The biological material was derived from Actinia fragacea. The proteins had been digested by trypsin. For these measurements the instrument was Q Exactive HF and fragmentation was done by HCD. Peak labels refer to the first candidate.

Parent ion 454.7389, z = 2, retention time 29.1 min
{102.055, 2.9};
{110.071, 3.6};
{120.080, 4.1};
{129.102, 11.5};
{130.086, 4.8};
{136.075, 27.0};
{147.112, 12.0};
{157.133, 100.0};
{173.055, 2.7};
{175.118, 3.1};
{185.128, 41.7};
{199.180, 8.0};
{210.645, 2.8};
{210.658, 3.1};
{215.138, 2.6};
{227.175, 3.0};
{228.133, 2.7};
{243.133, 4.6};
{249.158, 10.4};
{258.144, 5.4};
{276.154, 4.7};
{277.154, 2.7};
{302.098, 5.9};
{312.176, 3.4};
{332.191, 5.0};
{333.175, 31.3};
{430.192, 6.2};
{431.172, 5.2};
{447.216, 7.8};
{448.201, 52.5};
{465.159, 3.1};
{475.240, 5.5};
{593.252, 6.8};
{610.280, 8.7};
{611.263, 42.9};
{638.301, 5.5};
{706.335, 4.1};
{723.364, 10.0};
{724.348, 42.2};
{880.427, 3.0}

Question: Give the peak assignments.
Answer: [(147.11, "y1"), (276.15, "y2"), (333.18, "y3"), (448.20, "y4"), (611.26, "y5"), (724.35, "y6"), (185.13, "b2"), (129.10, "y1-H2O"), (130.09, "y1-NH3"), (258.14, "y2-H2O"), (430.19, "y4-H2O"), (431.17, "y4-NH3"), (593.25, "y5-H2O"), (706.34, "y6-H2O"), (157.13, "a2"), (173.06, "int DG"), (199.18, "int LL-CO"), (227.18, "int LL"), (249.16, "int LY-CO"), (277.15, "int LY"), (302.10, "int DGQ[Deamidated]"), (465.16, "int YDGQ[Deamidated]"), (136.08, "imm. Y")]

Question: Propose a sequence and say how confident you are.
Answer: ALLYDGQ[Deamidated]K (0.99)

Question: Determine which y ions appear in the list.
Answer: y1, y2, y3, y4, y5 and y6.

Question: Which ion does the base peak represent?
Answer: The signal at m/z 157.133 corresponds to a2, namely the first 2 residues (AL), charge 1+, minus CO.